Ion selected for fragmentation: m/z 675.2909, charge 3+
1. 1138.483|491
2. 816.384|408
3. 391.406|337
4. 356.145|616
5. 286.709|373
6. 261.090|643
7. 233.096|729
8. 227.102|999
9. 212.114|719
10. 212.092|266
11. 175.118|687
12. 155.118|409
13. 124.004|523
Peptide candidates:
#1 MEIGSAEAPEESDNM[+15.9949]EIR, 60%
Neutral mass: 2022.851 Da
Peak labels: {"233.10": "a2", "175.12": "y1", "261.09": "b2", "356.15": "internal PEE", "1138.48": "y9", "816.38": "y7-CH4SO"}

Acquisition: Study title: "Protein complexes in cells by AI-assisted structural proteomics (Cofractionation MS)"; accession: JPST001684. Source organism: Bacillus subtilis subsp. subtilis str. 168. Experimental condition: strain: 168. Protease: trypsin. Spectra were acquired on Q Exactive.